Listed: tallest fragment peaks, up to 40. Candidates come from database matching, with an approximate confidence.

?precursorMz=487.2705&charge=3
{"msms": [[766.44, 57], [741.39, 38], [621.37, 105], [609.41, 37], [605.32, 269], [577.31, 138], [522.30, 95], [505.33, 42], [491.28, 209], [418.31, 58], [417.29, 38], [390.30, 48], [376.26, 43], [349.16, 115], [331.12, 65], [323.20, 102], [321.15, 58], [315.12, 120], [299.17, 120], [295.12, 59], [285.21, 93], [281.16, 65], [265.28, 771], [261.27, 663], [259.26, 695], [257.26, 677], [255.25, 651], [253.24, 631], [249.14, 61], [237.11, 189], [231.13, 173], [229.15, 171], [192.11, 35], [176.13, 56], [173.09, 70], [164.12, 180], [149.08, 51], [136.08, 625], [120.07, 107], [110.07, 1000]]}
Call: [TMTpro]-ADNPHVALYR [70%]
Neutral mass: 1458.790 Da
Annotated peaks:
| m/z | ion |
|---|---|
| 110.07 | H immonium |
| 136.08 | Y immonium |
| 321.15 | y2-NH3 |
| 349.16 | NPH internal |
| 491.28 | b2 |
| 522.30 | y4 |
| 605.32 | b3 |
| 621.37 | y5 |

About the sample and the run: Material from Cricetulus griseus was analysed. Conditions of this sample: run type: fraction series; strain: CHO-K1 GS; material: cells; extract: tryptic peptides, high pH reversed-phase fraction; fraction: fraction 2. Proteins were digested with trypsin. Mass spectrometer: timsTOF Pro.